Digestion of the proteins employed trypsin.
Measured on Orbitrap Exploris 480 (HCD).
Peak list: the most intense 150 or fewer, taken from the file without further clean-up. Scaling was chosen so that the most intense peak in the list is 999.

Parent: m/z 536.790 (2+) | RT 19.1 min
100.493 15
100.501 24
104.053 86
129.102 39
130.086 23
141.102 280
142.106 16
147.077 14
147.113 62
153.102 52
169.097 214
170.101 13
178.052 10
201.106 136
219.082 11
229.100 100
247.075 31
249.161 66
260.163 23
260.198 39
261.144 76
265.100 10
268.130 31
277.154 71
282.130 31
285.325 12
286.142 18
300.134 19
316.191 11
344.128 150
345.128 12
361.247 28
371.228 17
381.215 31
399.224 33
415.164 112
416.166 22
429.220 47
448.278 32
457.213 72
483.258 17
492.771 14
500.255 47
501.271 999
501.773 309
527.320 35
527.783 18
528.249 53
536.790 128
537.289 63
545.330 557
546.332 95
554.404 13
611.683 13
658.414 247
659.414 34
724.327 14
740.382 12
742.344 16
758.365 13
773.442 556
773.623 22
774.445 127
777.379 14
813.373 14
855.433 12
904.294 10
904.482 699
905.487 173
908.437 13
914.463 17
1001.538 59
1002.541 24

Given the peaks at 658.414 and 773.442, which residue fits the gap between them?
The peaks are 115.028 apart, matching aspartate (D) with residue mass 115.027.

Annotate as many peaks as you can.
y1 at 147.113, y2 at 260.198, y3 at 361.247, y4 at 448.278, y5 at 545.330, y6 at 658.414, y7 at 773.442, y8 at 904.482, y9 at 1001.538, y9++ at 501.271, b2 at 169.097, b3 at 300.134, b4 at 415.164, b5 at 528.249, y1-H2O at 129.102, y1-NH3 at 130.086, y5-H2O at 527.320, b3-H2O at 282.130, a2 at 141.102, a5 at 500.255, prec-H2O++ at 527.783, prec++ at 536.790, internal PM-CO at 201.106, internal MD-CO at 219.082, internal PM at 229.100, internal MD at 247.075, internal PST-H2O at 268.130, internal PST at 286.142, internal PMD at 344.128, internal IPST at 399.224, internal PMDI at 457.213, imm. M at 104.053, a2 13C at 142.106, b2 13C at 170.101, internal PMD 13C at 345.128, b4 13C at 416.166, y9++ 13C at 501.773, prec++ 13C at 537.289, y5 13C at 546.332, y6 13C at 659.414, y7 13C at 774.445, y8 13C at 905.487, y9 13C at 1002.541

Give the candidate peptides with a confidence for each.
APMDIPSTIK [0.99]